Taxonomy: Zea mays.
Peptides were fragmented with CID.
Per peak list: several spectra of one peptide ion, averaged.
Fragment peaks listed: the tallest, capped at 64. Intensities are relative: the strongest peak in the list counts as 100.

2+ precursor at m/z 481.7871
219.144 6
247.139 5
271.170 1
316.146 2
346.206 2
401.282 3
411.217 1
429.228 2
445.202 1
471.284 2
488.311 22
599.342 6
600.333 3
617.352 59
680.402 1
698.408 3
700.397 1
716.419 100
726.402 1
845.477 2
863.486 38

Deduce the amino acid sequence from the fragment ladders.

With m/z 481.7871 and charge 2+, the precursor has a neutral mass of 961.560 Da.

y series, C-terminal residue first, counted from water plus a proton (19.018):
y 401.282: +382.264 = a stretch that the mass alone does not identify
y 488.311: +87.029 = S
y 617.352: +129.041 = E
y 716.419: +99.067 = V
y 863.486: +147.067 = F
From the last y ion to the whole peptide (MH+): 99.08 = V

b series from the N-terminal end, starting value H+ (1.007):
b2 247.139: +246.132 = a gap that fits F + V (order open)
b3 346.206: +99.067 = V

Together the steps give VFVES(382.264 Da), with each open stretch written as its mass.

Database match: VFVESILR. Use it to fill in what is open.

ILR weighs 382.269, for the gap of 382.264.
Calculated mass 961.560 Da; observed 961.560 Da.

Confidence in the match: secure, 99%
Assignments: 219.144 a2; 247.139 b2; 271.170 y2-NH3; 316.146 internal VES; 346.206 b3; 401.282 y3; 429.228 internal VESI; 471.284 y4-NH3; 488.311 y4; 599.342 y5-H2O; 617.352 y5; 698.408 y6-H2O; 716.419 y6; 845.477 y7-H2O; 863.486 y7